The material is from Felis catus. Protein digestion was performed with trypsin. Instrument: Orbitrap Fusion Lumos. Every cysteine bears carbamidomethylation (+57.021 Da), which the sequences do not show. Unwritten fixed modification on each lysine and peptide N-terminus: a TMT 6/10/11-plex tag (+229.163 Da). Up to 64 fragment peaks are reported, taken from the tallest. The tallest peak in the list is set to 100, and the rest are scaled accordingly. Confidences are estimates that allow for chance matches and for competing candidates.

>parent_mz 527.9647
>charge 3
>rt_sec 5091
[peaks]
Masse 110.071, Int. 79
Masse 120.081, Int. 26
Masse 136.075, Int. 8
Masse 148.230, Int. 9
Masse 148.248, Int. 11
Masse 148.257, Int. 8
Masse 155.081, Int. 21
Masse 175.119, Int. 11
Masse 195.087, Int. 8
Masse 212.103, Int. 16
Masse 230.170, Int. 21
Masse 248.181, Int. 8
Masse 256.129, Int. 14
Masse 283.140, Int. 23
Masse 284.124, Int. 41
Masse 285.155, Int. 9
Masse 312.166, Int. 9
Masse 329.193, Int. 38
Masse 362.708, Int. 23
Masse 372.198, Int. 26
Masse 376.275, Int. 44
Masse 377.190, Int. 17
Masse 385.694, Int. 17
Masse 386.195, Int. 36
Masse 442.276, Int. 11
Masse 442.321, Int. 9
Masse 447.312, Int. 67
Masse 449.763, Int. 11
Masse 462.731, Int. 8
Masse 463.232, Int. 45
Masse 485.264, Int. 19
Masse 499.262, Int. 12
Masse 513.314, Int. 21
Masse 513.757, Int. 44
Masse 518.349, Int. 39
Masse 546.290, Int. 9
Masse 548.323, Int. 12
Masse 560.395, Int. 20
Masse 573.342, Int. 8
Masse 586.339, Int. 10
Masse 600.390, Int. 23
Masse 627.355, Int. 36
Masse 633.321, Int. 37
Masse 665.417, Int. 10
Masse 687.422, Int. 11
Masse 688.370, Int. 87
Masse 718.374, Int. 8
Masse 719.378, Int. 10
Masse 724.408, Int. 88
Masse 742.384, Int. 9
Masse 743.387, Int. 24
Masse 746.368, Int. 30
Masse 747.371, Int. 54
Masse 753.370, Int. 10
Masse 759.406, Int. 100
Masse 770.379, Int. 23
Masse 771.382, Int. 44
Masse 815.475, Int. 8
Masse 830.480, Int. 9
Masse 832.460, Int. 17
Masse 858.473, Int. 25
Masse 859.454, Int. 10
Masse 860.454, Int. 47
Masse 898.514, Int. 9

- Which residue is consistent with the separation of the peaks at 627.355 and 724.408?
  A residue mass of 97.053, that of proline (P), matches the observed gap of 97.053.

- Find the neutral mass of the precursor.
  1580.872 Da, obtained as 3 × (m/z − 1.00728).

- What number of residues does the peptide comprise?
  A total of 13 residues.

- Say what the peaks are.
  - 759.406: b5+
- 724.408: y7+
- 688.370: b4+
- 329.193: y3+
- 627.355: y6+
- 858.473: b6+
- 362.708: y7++
- 283.140: PNA internal
- 230.170: tag ion
- 513.314: y5+
- 175.119: y1+
- 442.276: y4+
- 830.480: a6+
- 312.166: y3-NH3+
- 573.342: b3+

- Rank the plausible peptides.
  {"ETIDAVPNAIPGR": "99%"}